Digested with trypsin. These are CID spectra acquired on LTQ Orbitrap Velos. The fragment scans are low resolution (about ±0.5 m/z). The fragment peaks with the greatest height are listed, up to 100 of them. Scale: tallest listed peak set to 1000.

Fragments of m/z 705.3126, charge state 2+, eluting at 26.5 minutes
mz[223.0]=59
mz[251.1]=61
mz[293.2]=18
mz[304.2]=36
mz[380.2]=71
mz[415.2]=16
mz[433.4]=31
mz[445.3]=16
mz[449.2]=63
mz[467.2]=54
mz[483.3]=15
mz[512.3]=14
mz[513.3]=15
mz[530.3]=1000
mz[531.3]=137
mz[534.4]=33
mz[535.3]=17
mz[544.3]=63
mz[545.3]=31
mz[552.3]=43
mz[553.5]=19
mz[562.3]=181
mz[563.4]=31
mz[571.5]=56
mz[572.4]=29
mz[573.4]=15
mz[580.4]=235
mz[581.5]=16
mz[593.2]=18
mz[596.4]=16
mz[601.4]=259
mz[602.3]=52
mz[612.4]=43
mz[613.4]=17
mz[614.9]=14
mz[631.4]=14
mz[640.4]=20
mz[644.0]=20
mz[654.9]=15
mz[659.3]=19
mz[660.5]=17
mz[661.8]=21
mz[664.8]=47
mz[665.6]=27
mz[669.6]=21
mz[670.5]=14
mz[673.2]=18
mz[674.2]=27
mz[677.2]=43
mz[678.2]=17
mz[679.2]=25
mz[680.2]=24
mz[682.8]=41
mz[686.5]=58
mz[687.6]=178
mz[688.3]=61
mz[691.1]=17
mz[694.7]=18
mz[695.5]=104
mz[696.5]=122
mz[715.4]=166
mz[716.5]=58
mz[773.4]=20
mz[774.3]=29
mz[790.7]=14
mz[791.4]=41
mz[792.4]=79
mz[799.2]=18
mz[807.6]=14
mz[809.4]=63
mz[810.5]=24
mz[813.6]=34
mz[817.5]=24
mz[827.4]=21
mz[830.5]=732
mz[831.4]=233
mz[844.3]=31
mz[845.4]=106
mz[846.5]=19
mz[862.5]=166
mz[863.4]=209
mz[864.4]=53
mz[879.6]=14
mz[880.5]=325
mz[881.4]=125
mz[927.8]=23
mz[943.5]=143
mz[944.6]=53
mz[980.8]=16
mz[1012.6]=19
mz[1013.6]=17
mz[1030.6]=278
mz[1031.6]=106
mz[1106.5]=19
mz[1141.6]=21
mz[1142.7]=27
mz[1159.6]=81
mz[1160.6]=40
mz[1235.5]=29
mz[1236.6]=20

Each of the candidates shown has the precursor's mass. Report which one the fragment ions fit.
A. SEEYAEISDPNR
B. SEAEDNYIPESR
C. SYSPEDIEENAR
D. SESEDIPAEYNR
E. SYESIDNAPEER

The answer is E, SYESIDNAPEER. Matched b and y fragment ions: 5 for A, 4 for B, 8 for C, 8 for D and 20 for E.

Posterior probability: 99%
Identified fragments: 304.2 is y2; 433.4 is y3; 530.3 is y4; 601.4 is y5; 715.4 is y6; 830.5 is y7; 943.5 is y8; 1030.6 is y9; 1159.6 is y10; 251.1 is b2; 380.2 is b3; 467.2 is b4; 580.4 is b5; 695.5 is b6; 809.4 is b7; 880.5 is b8; 1235.5 is b11; 1141.6 is y10-H2O; 1142.7 is y10-NH3; 449.2 is b4-H2O; 562.3 is b5-H2O; 791.4 is b7-H2O; 792.4 is b7-NH3; 862.5 is b8-H2O; 863.4 is b8-NH3; 552.3 is a5; 696.5 is precursor-H2O²⁺; 531.3 is y4 isotope; 581.5 is b5 isotope; 602.3 is y5 isotope; 716.5 is y6 isotope; 810.5 is b7 isotope; 831.4 is y7 isotope; 864.4 is b8-NH3 isotope; 881.4 is b8 isotope; 944.6 is y8 isotope; 1031.6 is y9 isotope; 1160.6 is y10 isotope; 1236.6 is b11 isotope